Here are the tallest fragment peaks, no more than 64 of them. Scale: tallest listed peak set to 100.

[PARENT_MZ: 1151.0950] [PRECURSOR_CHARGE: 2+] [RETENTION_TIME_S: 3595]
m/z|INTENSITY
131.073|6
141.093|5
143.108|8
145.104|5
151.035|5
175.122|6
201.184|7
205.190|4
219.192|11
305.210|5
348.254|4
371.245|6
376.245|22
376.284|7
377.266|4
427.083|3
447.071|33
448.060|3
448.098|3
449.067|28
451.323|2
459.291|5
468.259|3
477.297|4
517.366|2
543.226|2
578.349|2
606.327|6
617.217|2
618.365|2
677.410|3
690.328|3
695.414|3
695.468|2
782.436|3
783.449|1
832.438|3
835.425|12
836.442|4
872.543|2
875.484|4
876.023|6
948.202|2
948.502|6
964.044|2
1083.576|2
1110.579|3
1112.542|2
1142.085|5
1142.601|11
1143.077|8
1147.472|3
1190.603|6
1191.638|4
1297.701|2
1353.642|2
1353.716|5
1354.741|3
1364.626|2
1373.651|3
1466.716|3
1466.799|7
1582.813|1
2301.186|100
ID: (+304.21)-ATENDIYNFFSPLNPVR (very likely, 90%)
Molecular formula: C98[13C]7H157N26[15N]O31
Monoisotopic mass: 2300.1744 Da
Mass error: +0.5 ppm
Bonds covered: 7 of 16
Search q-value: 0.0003
Measured neutral mass: 2300.175 Da
Residues whose order the peaks leave open: E3-D5, Y7-S11, P12-N14, P15-V16
What each peak is:
175.122: y1
348.254: a1
371.245: y3
376.245: b1
459.291: b2-H2O
468.259: y4-NH3
477.297: b2
578.349: a3
695.414: y6
835.425: b5
948.502: b6
1142.085: precursor-H2O++
1142.601: precursor-NH3++
1353.716: y11
1466.799: y12

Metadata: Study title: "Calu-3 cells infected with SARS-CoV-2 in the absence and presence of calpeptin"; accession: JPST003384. The sample analysed here came from Homo sapiens. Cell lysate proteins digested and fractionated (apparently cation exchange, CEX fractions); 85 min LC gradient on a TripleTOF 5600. Recorded for this sample: strain: Calu-3; material: cells. The digestion used trypsin. The instrument was TripleTOF 5600.